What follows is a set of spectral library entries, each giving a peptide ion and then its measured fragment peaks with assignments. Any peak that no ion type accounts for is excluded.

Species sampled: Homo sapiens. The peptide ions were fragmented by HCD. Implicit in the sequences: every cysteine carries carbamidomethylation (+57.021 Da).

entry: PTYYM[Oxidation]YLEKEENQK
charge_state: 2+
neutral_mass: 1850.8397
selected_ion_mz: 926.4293
mz: [129.103, 136.076, 171.113, 181.098, 199.109, 258.146, 344.163, 362.173, 389.217, 497.243, 518.259, 525.237, 608.274, 647.301, 672.268, 745.857, 775.392, 795.376, 795.884, 827.378, 835.338, 845.905, 853.374, 877.904, 878.403, 886.428, 894.432, 904.440, 917.427, 917.927, 948.416, 1017.523, 1077.460, 1180.587, 1263.628, 1327.630, 1334.600, 1426.693, 1463.637, 1490.700, 1577.678]
intensity: [12, 9, 3, 6, 9, 7, 13, 11, 13, 8, 10, 7, 8, 9, 6, 3, 14, 8, 9, 12, 6, 3, 3, 7, 8, 12, 100, 16, 17, 22, 4, 13, 4, 16, 9, 6, 6, 6, 7, 8, 3]
ion: ["y_1-H2O", "immonium Y", "a_2", "b_2-H2O", "b_2", "y_2-NH3", "b_3-H2O", "b_3", "y_3", "a_4", "y_4", "b_4", "b_5-CH4SO", "y_5", "b_5", "y_11(2+)", "y_6", "y_12-CH4SO(2+)", "y_12-CH4SO(2+) isotope", "y_12(2+)", "b_6", "y_13-CH4SO(2+)", "b_13(2+)", "y_13(2+)", "y_13(2+) isotope", "y_7-H2O", "precursor-CH4SO(2+)", "y_7", "precursor-H2O(2+)", "precursor-NH3(2+)", "b_7", "y_8", "b_8", "y_9", "y_10-CH4SO", "y_10", "b_10", "y_11-CH4SO", "b_11", "y_11", "b_12"]
Match confidence: high

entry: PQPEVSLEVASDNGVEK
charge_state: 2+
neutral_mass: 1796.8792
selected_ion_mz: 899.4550
mz: [129.103, 130.088, 147.114, 198.125, 199.109, 226.120, 227.104, 258.146, 276.158, 326.173, 413.209, 432.247, 452.215, 526.287, 546.290, 551.286, 655.338, 661.323, 748.354, 777.897, 778.384, 786.900, 802.360, 819.389, 841.921, 890.938, 918.461, 1047.503, 1160.589, 1247.615, 1346.693, 1572.788]
intensity: [3, 2, 3, 25, 3, 100, 19, 3, 4, 23, 7, 3, 7, 2, 13, 3, 10, 2, 17, 3, 4, 30, 4, 34, 11, 4, 22, 23, 10, 37, 14, 92]
ion: ["y_1-H2O", "y_1-NH3", "y_1", "a_2", "int PE-CO", "b_2", "int PE", "y_2-H2O", "y_2", "int PEV", "int PEVS", "y_4", "b_4", "int PEVSL", "y_5", "b_5", "int PEVSLE", "y_6", "y_7", "y_15-H2O(2+)", "y_15-NH3(2+)", "y_15(2+)", "y_8-NH3", "y_8", "y_16-H2O(2+)", "precursor-NH3(2+)", "y_9", "y_10", "y_11", "y_12", "y_13", "y_15"]
Match confidence: high

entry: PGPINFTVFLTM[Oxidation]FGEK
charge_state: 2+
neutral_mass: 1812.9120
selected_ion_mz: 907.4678
mz: [120.081, 127.086, 129.102, 130.086, 147.113, 155.081, 183.149, 211.144, 234.123, 249.090, 252.134, 258.145, 262.118, 268.165, 276.155, 325.187, 333.177, 337.223, 348.191, 365.218, 382.208, 462.234, 472.255, 479.260, 480.244, 563.282, 598.335, 609.303, 626.329, 627.281, 664.329, 709.365, 727.377, 728.328, 777.413, 808.435, 826.445, 841.412, 875.463, 924.482, 973.515, 988.479, 1023.549, 1087.542, 1124.598, 1188.594, 1271.666, 1335.663, 1385.708, 1449.708]
intensity: [18, 19, 18, 12, 22, 77, 88, 20, 7, 7, 32, 13, 11, 13, 9, 41, 39, 100, 8, 58, 15, 56, 11, 22, 54, 34, 11, 20, 19, 23, 42, 14, 9, 32, 28, 13, 17, 18, 16, 50, 15, 33, 30, 17, 52, 28, 28, 15, 39, 17]
ion: ["immonium F", "a_2", "y_1-H2O", "y_1-NH3", "y_1", "b_2", "int PI-CO", "int PI", "b_3-H2O", "int TM[Oxidation]", "b_3", "y_2-H2O", "int NF", "int GPI", "y_2", "int PIN", "y_3", "a_4", "int FTV", "b_4", "int GPIN", "b_5-NH3", "int PINF", "b_5", "y_4", "y_5-CH4SO", "a_6", "b_6-NH3", "b_6", "y_5", "y_6-CH4SO", "b_7-H2O", "b_7", "y_6", "y_7-CH4SO", "b_8-H2O", "b_8", "y_7", "precursor-CH4SO(2+)", "y_8-CH4SO", "b_9", "y_8", "y_9-CH4SO", "y_9", "y_10-CH4SO", "y_10", "y_11-CH4SO", "y_11", "y_12-CH4SO", "y_12"]
Match confidence: high